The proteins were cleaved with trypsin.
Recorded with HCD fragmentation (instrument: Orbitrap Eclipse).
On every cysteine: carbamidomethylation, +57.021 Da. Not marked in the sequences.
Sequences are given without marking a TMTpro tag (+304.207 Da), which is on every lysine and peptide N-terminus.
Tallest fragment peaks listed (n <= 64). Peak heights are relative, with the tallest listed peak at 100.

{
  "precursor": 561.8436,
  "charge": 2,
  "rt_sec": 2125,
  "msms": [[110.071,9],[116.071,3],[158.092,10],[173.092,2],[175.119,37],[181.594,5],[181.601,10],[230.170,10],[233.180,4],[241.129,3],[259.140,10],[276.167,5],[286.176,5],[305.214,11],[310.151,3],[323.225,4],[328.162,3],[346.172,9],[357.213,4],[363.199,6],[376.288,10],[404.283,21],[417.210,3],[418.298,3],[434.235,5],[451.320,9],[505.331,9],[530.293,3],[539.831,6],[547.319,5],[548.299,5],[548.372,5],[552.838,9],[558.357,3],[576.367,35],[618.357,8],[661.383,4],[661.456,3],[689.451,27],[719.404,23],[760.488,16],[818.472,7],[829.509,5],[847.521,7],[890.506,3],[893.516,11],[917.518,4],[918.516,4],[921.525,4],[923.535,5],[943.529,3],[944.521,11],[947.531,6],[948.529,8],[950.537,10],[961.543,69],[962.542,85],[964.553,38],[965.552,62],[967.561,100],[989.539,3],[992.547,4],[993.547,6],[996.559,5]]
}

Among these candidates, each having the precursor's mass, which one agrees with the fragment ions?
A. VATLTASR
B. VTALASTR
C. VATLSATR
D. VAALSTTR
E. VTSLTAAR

Answer: B (VTALASTR). b and y ions matched in the spectrum: 7 for A, 13 for B, 9 for C, 5 for D and 5 for E.

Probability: 99%
Identified fragments: y1-17 158.092; y1 175.119; y2-17 259.140; y2 276.167; internal TAL 286.176; intact tag 305.214; y3-17 346.172; internal TALA 357.213; y3 363.199; a1 376.288; b1 404.283; y4-17 417.210; y4 434.235; b2 505.331; y5-17 530.293; y5 547.319; a3 548.372; p-18^2 552.838; b3-18 558.357; b3 576.367; y6 618.357; a4 661.456; b4 689.451; y7 719.404; b5 760.488; b6-18 829.509; b6 847.521